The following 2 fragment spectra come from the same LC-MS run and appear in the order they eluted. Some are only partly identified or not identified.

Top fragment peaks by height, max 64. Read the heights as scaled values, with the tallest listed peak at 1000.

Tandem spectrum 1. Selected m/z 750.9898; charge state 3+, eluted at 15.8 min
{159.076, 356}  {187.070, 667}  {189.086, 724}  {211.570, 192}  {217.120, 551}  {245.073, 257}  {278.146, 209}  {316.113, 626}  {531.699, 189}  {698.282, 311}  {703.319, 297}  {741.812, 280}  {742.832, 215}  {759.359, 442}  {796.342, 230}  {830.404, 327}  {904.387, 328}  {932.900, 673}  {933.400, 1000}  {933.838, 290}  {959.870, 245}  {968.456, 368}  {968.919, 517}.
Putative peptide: not identified

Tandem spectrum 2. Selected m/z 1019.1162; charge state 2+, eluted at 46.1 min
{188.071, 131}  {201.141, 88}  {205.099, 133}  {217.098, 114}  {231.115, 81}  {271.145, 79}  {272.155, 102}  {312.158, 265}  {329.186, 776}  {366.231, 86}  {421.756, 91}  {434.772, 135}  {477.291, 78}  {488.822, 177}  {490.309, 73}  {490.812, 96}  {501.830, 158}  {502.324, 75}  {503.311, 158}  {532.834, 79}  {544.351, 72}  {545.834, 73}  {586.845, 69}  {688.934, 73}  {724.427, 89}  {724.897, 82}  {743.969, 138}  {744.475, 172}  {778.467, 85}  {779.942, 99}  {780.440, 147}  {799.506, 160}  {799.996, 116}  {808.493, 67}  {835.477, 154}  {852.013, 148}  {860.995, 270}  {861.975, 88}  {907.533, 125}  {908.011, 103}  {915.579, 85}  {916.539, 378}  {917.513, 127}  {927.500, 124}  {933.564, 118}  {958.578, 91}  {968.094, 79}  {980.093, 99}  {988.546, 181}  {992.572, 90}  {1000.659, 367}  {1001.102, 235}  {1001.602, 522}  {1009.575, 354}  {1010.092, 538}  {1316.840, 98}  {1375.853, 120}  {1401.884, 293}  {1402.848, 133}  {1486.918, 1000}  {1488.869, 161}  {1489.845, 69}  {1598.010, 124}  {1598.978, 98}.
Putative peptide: none found

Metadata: Biological source: Homo sapiens. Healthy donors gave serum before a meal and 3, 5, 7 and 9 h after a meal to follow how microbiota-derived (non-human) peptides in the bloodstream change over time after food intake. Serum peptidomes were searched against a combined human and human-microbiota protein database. Conditions of this sample: material: blood serum; clinical group: healthy; extract: endogenous peptides (below 10 kDa ultrafiltrate, C18 desalted). Protease: none. Source instrument: Q Exactive HF.